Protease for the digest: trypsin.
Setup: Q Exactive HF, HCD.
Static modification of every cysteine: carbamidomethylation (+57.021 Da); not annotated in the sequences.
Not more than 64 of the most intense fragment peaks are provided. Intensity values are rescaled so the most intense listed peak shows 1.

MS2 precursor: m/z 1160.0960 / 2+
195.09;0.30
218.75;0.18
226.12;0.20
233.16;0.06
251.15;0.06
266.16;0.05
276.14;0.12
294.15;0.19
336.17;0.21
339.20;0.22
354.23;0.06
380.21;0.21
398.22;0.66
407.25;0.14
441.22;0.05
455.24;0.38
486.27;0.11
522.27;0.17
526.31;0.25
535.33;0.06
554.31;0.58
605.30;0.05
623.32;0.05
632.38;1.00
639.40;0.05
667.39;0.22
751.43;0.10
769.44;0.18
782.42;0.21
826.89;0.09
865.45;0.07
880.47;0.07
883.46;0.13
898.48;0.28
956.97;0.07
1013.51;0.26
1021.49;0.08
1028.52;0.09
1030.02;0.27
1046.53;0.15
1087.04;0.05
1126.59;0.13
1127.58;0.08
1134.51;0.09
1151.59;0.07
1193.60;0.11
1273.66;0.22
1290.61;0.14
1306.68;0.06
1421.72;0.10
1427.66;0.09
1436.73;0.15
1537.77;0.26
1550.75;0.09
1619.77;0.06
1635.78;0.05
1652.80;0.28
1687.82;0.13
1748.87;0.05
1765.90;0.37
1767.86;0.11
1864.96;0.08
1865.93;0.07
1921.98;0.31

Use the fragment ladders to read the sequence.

The 2+ precursor ion, m/z 1160.0960, has neutral mass 2318.177 Da.

Starting from water plus a proton (19.018), the y series reads from the C-terminus:
y? 535.33: +516.31 = an open gap
y? 632.38: +97.05 = P
y? 769.44: +137.06 = H
y? 898.48: +129.04 = E
y? 1013.51: +115.03 = D
y? 1126.59: +113.08 = L/I
y? 1273.66: +147.07 = F
y? 1436.73: +163.07 = Y
y? 1537.77: +101.04 = T
y? 1652.80: +115.03 = D
y? 1765.90: +113.10 = L/I
y? 1864.96: +99.06 = V
y? 1921.98: +57.02 = G
Whole peptide (MH+) minus the last y ion: 397.20 = an open gap

b-ion ladder, read starting at the N-terminus, from a single proton (1.007):
b? 398.22: +397.21 = an open gap
b? 455.24: +57.02 = G
b? 554.31: +99.07 = V
b? 667.39: +113.08 = L/I
b? 782.42: +115.03 = D
b? 1046.53: +264.11 = a gap, perhaps T + Y
b? 1193.60: +147.07 = F
b? 1306.68: +113.08 = L/I
b? 1421.72: +115.04 = D
b? 1550.75: +129.03 = E
b? 1687.82: +137.07 = H

Sequence with mass gaps: {397.21}GVLDTYFLDEHP{516.31}. Any L could be I.

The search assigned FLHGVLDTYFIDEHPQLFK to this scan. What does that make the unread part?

Gap 397.21 -> FLH (397.211)
Gap 516.31 -> QLFK (516.306)
Its calculated mass is 2318.174 Da, and the precursor gives 2318.177.

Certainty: almost certain
Fragment assignments: int. HG (195.09), int. PQ (226.12), a(2)+ (233.16), int. LH (251.15), int. PQL (339.20), b(3)-H2O+ (380.21), b(3)+ (398.22), b(4)+ (455.24), int. PQLF (486.27), a(5)+ (526.31), y(4)+ (535.33), b(5)+ (554.31), y(5)+ (632.38), a(6)+ (639.40), b(6)+ (667.39), y(6)+ (769.44), b(7)+ (782.42), y(7)-H2O+ (880.47), y(7)+ (898.48), b(16)++ (956.97), y(8)+ (1013.51), b(9)-H2O+ (1028.52), y(17)++ (1030.02), b(9)+ (1046.53), b(18)++ (1087.04), y(9)+ (1126.59), precursor-NH3++ (1151.59), b(10)+ (1193.60), y(10)+ (1273.66), b(11)+ (1306.68), b(12)+ (1421.72), y(11)+ (1436.73), y(12)+ (1537.77), b(13)+ (1550.75), y(13)-NH3+ (1635.78), y(13)+ (1652.80), b(14)+ (1687.82), y(14)-NH3+ (1748.87), y(14)+ (1765.90), y(15)+ (1864.96), y(16)+ (1921.98)